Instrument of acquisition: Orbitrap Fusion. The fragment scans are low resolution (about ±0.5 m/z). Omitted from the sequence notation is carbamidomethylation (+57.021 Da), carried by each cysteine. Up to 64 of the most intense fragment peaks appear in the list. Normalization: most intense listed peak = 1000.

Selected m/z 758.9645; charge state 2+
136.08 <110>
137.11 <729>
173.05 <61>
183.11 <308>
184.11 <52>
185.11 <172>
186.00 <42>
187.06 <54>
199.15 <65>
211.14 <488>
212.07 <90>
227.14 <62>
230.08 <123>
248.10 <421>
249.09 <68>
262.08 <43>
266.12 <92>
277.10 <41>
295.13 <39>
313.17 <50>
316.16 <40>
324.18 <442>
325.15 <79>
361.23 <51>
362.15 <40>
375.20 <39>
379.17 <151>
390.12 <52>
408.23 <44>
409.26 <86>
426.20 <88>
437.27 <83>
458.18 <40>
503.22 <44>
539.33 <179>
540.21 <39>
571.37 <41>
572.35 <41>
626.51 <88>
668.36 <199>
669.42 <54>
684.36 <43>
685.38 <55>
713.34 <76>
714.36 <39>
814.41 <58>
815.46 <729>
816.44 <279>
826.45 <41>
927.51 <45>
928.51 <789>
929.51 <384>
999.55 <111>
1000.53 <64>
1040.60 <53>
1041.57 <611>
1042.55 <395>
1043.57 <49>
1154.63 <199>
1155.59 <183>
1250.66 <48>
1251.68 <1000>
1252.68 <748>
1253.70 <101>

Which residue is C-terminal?
Arginine (R)

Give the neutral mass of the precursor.
Neutral mass = 2 × (m/z − 1.00728) = 1515.914 Da.

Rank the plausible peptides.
{"EK[Label:13C(6)15N(2)]PLLIFEILQR[Label:13C(6)15N(4)]": "99%"}

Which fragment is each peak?
185.11 y1, 248.10 b2-H2O, 266.12 b2, 295.13 y2-H2O, 313.17 y2, 409.26 y3-NH3, 426.20 y3, 458.18 b4-H2O, 539.33 y4, 540.21 y4 M+1, 571.37 b5-H2O, 572.35 b5-NH3, 626.51 y10^2+, 668.36 y5, 669.42 y5 M+1, 684.36 b6-H2O, 685.38 b6-NH3, 815.46 y6, 816.44 y6 M+1, 928.51 y7, 929.51 y7 M+1, 1041.57 y8, 1042.55 y8 M+1, 1154.63 y9, 1155.59 y9 M+1, 1251.68 y10, 1252.68 y10 M+1

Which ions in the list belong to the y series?
y1, y2, y3, y4, y5, y6, y7, y8, y9 and y10.

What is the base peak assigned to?
m/z 1251.68 is due to y10, that is, the last 10 residues (PLLIFEILQR), charge 1+.